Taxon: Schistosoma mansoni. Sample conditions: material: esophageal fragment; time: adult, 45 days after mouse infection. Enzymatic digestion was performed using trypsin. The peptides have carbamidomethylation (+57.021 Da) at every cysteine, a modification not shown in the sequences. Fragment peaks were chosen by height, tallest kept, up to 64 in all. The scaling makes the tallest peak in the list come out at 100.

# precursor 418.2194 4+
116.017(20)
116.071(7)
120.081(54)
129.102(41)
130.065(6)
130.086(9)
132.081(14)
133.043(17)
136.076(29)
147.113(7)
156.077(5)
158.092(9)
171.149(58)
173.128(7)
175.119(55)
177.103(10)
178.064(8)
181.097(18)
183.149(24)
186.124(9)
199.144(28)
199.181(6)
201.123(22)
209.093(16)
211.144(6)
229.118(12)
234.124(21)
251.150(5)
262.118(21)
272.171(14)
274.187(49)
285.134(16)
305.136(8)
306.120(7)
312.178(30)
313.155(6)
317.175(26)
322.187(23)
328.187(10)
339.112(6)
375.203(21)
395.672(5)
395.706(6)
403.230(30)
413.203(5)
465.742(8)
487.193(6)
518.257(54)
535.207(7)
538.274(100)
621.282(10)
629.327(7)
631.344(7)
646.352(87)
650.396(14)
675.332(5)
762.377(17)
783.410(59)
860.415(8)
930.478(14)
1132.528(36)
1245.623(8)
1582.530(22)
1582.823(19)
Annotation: 175.119 y_1 +R; 274.187 y_2 +V; 403.230 y_3 +E; 518.257 y_4 +D; 646.352 y_5 +K; 783.410 y_6 +H; 930.478 y_7 +F; 465.742 y_7++; 1132.528 y_9 +SD; 1245.623 y_10 +L; 199.144 b_2 +VV; 328.187 b_3 +E; 158.092 y_1-NH3; 629.327 y_5-NH3; 171.149 a_2; 173.128 int(LS-CO); 183.149 int(PL-CO); 201.123 int(LS); 211.144 int(PL); 229.118 int(VE); 285.134 int(FH); 413.203 int(PLSD); 487.193 int(SDFH); 120.081 immonium F
Call: VVEPLSDFHKDEVR [0.99]
Chemical formula: C74H116N20O24
Mass error: +0.8 ppm
Share of listed intensity explained: 52%
Bonds covered: 11 of 13
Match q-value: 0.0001
Measured neutral mass: 1668.848 Da
Likely co-fragmented peptide: NFICCLANHPEHR (4+, m/z 417.69): 262.118 b_2; 312.178 y_2; 375.203 b_3; 538.274 y_4; 675.332 y_5; 860.415 y_7